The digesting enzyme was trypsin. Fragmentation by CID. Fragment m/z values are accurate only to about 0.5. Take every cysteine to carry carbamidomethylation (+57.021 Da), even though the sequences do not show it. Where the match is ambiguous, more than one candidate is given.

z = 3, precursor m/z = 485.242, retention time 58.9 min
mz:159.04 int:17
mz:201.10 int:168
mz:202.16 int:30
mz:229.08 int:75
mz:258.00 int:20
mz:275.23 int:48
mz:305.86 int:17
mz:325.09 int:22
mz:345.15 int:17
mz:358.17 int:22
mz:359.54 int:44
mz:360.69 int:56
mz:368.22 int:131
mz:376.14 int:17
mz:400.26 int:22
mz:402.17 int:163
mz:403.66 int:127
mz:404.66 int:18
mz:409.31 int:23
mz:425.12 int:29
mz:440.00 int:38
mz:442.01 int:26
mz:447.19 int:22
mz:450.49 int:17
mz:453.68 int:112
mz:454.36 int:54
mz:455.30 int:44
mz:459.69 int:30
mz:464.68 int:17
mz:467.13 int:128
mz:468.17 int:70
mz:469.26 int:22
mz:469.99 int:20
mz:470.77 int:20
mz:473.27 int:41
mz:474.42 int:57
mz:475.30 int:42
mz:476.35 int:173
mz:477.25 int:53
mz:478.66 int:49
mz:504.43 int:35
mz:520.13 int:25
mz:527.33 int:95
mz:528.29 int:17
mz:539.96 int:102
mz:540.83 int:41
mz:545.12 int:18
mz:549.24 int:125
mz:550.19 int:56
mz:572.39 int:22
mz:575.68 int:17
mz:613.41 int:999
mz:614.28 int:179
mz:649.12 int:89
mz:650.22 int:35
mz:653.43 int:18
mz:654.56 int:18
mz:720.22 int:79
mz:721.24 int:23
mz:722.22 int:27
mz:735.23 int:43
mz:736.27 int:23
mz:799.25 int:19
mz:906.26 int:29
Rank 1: REDFVAWHHTR, highly likely
PTMs: none | Elemental formula: C65H92N22O17 | Share of listed intensity explained: 11% | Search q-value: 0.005 | Observed mass: 1452.704 Da | Order not fixed by the main ion series: E2-D3, V5-R11
Peak assignments: {"b3++": 201.10, "y7++": 453.68, "y8++": 527.33, "y10++": 649.12}